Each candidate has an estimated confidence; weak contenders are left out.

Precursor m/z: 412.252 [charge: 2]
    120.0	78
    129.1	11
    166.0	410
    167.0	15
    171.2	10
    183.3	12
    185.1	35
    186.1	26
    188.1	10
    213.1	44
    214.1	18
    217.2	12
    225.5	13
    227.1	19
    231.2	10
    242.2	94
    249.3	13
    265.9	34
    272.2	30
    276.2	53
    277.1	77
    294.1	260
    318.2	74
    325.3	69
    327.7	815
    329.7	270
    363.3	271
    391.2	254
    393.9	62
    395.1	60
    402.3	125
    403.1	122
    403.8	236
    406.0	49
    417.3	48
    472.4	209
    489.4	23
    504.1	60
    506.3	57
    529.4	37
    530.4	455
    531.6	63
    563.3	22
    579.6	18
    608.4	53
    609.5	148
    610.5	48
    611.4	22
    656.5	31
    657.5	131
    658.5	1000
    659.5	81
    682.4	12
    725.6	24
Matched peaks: 166.0 y(1), 294.1 y(2), 506.3 y(4), 318.2 b(3), 417.3 b(4), 530.4 b(5), 658.5 b(6), 329.7 b(6)^2+, 276.2 y(2)-H2O, 277.1 y(2)-NH3, 489.4 y(4)-NH3, 120.0 imm F, 531.6 b(5) isotope, 659.5 b(6) isotope
Leading candidate: K(+4.03)GQVIQF
ID confidence: strong
Molecular formula: C38H58[2H]4N10O10
Calculated monoisotopic mass: 822.4901 Da
Intensity explained: 47%
Bonds covered: 4 of 6
Observed mass: 822.489 Da

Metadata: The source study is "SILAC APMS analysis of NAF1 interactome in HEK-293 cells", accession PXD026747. The analysed material came from Homo sapiens. Sample details: strain: Flp-In T-REx 293; material: cells; time: 3 h induction. Digestion protease: trypsin. Instrument = LTQ Orbitrap Elite. MS2 resolution: low (0.5 m/z tolerance).